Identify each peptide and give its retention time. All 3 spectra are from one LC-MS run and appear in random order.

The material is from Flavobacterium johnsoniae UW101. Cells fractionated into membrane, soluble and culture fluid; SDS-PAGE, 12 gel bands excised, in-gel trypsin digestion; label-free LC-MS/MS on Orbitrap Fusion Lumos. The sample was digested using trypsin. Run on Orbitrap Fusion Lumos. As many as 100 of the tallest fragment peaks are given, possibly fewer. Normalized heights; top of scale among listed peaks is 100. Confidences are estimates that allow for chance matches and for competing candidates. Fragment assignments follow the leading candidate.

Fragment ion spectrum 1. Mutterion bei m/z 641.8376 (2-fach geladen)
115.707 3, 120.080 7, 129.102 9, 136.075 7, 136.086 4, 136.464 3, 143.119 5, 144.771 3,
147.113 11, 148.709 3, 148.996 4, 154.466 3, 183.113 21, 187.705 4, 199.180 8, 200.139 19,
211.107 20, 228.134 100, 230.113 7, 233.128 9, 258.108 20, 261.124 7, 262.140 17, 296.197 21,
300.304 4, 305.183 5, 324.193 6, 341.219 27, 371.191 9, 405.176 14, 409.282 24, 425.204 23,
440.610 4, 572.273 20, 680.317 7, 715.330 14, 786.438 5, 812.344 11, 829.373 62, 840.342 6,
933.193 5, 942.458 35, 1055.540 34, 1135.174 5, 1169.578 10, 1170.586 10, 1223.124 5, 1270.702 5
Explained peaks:
147.11  y1 +K
262.14  y2 +D
425.20  y3 +Y
572.27  y4 +F
715.33  y5 +E[Methyl]
829.37  y6 +N
942.46  y7 +I
1055.54  y8 +L
1169.58  y9 +N
228.13  b2 +LN
341.22  b3 +L
129.10  y1-H2O
812.34  y6-NH3
211.11  b2-NH3
324.19  b3-NH3
200.14  a2
230.11  internal NE[Methyl]-CO
258.11  internal NE[Methyl]
371.19  internal INE[Methyl]
405.18  internal NE[Methyl]F
120.08  immonium F
136.08  immonium Y
1170.59  y9 M+1
Peptide call: LNLINE[Methyl]FYDK - 0.90
Recorded at 41.6 min

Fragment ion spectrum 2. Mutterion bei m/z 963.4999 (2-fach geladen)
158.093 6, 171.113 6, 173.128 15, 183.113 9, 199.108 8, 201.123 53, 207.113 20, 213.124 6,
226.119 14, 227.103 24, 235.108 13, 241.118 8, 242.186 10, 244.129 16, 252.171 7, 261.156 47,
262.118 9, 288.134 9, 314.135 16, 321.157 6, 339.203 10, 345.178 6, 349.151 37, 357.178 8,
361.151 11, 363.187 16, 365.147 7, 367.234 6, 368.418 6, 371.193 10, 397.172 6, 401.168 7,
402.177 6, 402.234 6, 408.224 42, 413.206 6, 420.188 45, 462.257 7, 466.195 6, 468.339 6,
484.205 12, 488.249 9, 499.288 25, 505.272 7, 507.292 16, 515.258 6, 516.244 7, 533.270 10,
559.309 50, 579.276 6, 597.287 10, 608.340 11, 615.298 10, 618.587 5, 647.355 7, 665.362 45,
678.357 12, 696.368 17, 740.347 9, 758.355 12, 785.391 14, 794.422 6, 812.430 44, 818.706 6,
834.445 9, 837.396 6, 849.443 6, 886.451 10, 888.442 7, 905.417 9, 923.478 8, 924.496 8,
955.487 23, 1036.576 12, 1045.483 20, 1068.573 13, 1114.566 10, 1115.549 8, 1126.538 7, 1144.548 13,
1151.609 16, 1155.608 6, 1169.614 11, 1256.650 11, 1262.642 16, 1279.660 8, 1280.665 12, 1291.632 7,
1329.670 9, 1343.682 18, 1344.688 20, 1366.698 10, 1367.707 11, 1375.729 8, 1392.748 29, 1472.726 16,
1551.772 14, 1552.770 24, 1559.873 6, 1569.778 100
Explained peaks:
261.16  y2 +NK
408.22  y3 +F
507.29  y4 +V
608.34  y5 +T
665.36  y6 +G
812.43  y7 +F
955.49  y8 +E[Methyl]
1068.57  y9 +L
1169.61  y10 +T
1256.65  y11 +S
1343.68  y12 +S
1472.73  y13 +E
1569.78  y14 +P
785.39  y14²⁺
849.44  y15²⁺ +K
1114.57  b10
244.13  y2-NH3
647.36  y6-H2O
794.42  y7-H2O
1151.61  y10-H2O
1551.77  y14-H2O
339.20  b3-H2O
740.35  b7-NH3
201.12  a2
199.11  internal PE-CO
227.10  internal PE
242.19  internal LK
262.12  internal FN
314.14  internal PES
401.17  internal PESS
615.30  internal PESSTL
1344.69  y12 M+1
1552.77  y14-H2O M+1
Peptide call: DLKPESSTLE[Methyl]FGTVFNK - 0.90
Recorded at 39.0 min

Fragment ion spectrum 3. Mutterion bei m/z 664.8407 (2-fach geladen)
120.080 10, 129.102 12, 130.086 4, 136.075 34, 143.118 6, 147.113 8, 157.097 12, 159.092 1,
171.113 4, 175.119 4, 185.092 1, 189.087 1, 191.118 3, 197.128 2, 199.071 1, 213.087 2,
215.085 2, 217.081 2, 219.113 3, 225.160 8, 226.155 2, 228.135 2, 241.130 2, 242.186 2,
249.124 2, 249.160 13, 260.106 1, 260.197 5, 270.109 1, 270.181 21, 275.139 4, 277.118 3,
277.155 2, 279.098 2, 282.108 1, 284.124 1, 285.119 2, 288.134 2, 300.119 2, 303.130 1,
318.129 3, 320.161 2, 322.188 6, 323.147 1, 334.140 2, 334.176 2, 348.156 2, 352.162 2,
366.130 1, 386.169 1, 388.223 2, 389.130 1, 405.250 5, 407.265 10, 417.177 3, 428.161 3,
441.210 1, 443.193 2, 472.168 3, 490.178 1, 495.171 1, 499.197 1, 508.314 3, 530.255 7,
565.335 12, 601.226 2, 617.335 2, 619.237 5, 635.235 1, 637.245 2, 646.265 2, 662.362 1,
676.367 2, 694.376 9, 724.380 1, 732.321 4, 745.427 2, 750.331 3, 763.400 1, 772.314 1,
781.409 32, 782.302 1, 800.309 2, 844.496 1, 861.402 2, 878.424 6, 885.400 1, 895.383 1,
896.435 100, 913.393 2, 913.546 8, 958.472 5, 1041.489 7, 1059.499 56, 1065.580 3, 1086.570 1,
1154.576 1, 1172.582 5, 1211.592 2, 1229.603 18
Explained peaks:
147.11  y1 +K
260.20  y2 +L
407.27  y3 +F
508.31  y4 +T
565.34  y5 +G
694.38  y6 +E
781.41  y7 +S
896.44  y8 +N[Deamidated]
1059.50  y9 +Y
530.26  y9²⁺
1172.58  y10 +L
1229.60  y11 +G
157.10  b2 +VG
270.18  b3 +L
130.09  y1-NH3
676.37  y6-H2O
763.40  y7-H2O
878.42  y8-H2O
1041.49  y9-H2O
1154.58  y10-H2O
1211.59  y11-H2O
129.10  a2
242.19  a3
143.12  internal GL-CO
171.11  internal GL
189.09  internal SE-CO
199.07  internal SE-H2O
217.08  internal SE
249.12  internal TF
249.16  internal LY-CO
277.16  internal LY
279.10  internal YN[Deamidated]
334.18  internal GLY
366.13  internal YN[Deamidated]S
389.13  internal N[Deamidated]SEG
495.17  internal YN[Deamidated]SE
120.08  immonium F
136.08  immonium Y
Peptide call: VGLYN[Deamidated]SEGTFLK - 0.99
Recorded at 37.0 min